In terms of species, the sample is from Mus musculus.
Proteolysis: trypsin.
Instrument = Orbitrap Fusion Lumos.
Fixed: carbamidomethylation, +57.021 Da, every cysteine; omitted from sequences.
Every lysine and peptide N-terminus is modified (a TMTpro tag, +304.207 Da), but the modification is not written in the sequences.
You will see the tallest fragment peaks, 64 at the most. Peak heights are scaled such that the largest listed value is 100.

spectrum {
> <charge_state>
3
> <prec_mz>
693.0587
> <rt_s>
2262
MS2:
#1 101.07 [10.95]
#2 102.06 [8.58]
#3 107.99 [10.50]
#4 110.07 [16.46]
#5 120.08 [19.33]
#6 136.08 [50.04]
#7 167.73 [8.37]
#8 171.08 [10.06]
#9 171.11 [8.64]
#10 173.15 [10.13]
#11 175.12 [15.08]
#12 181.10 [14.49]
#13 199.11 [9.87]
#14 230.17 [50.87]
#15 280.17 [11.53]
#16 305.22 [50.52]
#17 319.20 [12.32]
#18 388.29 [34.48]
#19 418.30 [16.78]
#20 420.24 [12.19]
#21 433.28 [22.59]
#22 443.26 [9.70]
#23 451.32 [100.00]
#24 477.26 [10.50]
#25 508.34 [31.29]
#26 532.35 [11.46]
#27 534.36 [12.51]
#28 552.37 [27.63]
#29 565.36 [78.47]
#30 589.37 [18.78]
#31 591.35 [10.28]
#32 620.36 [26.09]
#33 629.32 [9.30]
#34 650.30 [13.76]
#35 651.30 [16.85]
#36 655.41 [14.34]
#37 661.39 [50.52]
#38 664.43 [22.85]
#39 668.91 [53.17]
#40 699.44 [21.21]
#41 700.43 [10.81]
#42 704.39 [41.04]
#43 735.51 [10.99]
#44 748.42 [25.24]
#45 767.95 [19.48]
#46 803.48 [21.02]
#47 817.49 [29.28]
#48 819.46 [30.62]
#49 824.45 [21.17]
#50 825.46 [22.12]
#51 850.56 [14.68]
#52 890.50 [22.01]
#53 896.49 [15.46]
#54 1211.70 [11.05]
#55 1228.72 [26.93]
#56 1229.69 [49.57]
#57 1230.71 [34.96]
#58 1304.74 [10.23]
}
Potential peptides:
- LSDQAASTNSVFTK, confident
Modifications: only the fixed ones
Chemical formula: C78[13C]14H151N19[15N]4O30
Calculated mass: 2076.1348 Da
Backbone bonds with an ion: 8 of 13
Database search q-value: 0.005
Protein's organism: Mus musculus
Measured neutral mass: 2076.154 Da
Stretches of unproven order: S2-D3, S7-V11
Fragment assignments:
451.32,y1
552.37,y2
699.44,y3
418.30,b1
620.36,b3
748.42,b4
819.46,b5
890.50,b6
534.36,y2-H2O
101.07,imm(Q)
120.08,imm(F)
305.22,cleaved tag